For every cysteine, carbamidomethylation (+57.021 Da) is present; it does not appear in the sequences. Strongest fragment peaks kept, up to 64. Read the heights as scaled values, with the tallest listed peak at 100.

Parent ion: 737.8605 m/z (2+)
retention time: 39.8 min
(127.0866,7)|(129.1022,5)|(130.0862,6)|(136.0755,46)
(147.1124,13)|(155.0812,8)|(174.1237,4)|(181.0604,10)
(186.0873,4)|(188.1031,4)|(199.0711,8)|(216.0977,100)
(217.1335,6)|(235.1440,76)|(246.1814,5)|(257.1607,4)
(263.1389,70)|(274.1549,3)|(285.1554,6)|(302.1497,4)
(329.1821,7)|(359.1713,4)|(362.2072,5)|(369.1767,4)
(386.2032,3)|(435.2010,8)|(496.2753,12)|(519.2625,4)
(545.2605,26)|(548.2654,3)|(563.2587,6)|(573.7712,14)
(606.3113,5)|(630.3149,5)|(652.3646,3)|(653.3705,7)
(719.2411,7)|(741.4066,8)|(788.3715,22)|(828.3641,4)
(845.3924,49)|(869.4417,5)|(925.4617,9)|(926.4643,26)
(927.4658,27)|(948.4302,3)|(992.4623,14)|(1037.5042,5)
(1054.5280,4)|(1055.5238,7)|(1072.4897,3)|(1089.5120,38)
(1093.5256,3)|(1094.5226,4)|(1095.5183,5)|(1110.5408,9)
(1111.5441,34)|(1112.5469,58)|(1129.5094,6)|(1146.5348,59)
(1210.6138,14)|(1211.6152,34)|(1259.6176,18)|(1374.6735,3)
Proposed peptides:
1) SQIGPFGPQQCQK (prob. 99%)
Modified residues: only the fixed ones; Molecular formula: C63H99N19O20S; Calculated monoisotopic mass: 1473.7034 Da; Precursor mass error: +2.0 ppm; Explained intensity: 45%; Backbone bonds with an ion: 9 of 12; Order not fixed by the main ion series: S1-Q2, P8-Q9, C11-Q12
What each peak is: 127.0866 internal-GP-CO | 129.1022 y1-H2O | 130.0862 y1-NH3 | 147.1124 y1 | 155.0812 internal-GP | 188.1031 a2 | 199.0711 b2-NH3 | 216.0977 b2 | 257.1607 y2-H2O | 302.1497 internal-GPF | 329.1821 b3 | 359.1713 internal-GPFG | 369.1767 b4-NH3 | 386.2032 b4 | 435.2010 y3 | 545.2605 y9++ | 563.2587 y4 | 573.7712 y10++ | 788.3715 y6 | 828.3641 y7-NH3 | 845.3924 y7 | 992.4623 y8 | 1072.4897 y9-NH3 | 1089.5120 y9 | 1129.5094 y10-NH3 | 1146.5348 y10 | 1259.6176 y11

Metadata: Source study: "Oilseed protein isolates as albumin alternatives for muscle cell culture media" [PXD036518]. Sample conditions: organism: Brassica napus; material: rapeseed protein isolate; extract: alkaline extraction, acid precipitation, soluble at pH 7.2, ultrafiltration 3 kDa. Protease: trypsin. Tandem mass spectra were obtained on Orbitrap Exploris 480 by means of HCD fragmentation.